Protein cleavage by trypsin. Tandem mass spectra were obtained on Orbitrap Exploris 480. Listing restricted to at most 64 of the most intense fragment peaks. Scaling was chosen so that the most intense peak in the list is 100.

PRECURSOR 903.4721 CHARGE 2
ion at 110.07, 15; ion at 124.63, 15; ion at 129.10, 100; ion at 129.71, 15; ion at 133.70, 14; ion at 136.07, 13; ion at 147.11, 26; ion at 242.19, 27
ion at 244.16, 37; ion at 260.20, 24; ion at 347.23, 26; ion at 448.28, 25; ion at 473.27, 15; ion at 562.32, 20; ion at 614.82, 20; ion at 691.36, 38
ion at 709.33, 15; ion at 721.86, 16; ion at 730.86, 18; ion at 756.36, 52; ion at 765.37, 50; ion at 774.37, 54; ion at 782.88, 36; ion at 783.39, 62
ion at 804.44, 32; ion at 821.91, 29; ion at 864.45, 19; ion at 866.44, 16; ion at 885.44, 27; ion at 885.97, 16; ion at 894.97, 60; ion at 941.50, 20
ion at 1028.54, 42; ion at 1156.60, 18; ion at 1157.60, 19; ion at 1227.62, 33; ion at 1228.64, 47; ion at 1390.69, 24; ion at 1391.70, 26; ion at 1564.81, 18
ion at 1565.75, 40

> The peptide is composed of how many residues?
Peptide length = 16 residues.

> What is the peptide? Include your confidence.
KLSSYAQSHLENTSIK [confident]

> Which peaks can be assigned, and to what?
ion	m/z
y1	147.11
y2	260.20
y3	347.23
y4	448.28
y5	562.32
y6	691.36
y7	804.44
y8	941.50
y9	1028.54
y10	1156.60
y11	1227.62
y12	1390.69
y14^2	782.88
b2	242.19
y1-H2O	129.10
y13-NH3^2	730.86
y14-NH3^2	774.37
b13-NH3^2	721.86
b14-NH3^2	765.37
b15-NH3^2	821.91
prec-NH3^2	894.97
immonium H	110.07
immonium Y	136.07
y14^2 13C	783.39
y10 13C	1157.60
y12 13C	1391.70